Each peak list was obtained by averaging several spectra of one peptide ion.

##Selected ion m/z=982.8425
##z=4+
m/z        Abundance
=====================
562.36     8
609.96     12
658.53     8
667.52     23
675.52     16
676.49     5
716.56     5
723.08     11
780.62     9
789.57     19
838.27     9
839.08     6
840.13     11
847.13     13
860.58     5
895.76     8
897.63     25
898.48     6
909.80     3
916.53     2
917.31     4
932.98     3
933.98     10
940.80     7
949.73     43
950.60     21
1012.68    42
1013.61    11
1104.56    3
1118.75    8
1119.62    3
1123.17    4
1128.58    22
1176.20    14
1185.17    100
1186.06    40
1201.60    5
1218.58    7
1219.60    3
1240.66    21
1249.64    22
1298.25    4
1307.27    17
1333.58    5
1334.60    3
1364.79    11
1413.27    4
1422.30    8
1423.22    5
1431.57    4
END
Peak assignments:
m/z 562.36: b4
m/z 609.96: b10-98^2+ or y10^2+
m/z 667.52: b11-98^2+ or y11^2+
m/z 675.52: b5 or y17^3+
m/z 789.57: b13-98^2+
m/z 838.27: b13^2+
m/z 840.13: y14^2+
m/z 847.13: b14-98^2+
m/z 895.76: b14^2+
m/z 897.63: y15^2+
m/z 1012.68: y17^2+
m/z 1123.17: y28^3+
m/z 1185.17: y20^2+
m/z 1240.66: y21-18^2+ or b20^2+
m/z 1249.64: y21^2+ or b21-98^2+
m/z 1307.27: y22^2+ or b22-98^2+
m/z 1364.79: y23^2+ or b23-98^2+
m/z 1422.30: y24^2+ or b24-98^2+
Suggested sequence: LREYLS(ph)DEDDDEDDDDDDDDDDDDDDKEQEPK
Confidence: 70%
Alternatives: LREY(ph)LSDEDDDEDDDDDDDDDDDDDDKEQEPK 30%
The fragments leave the site open.

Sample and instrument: The material is from Plasmodium falciparum. Fragmentation was carried out by CID. Fragment m/z values are accurate only to about 0.5.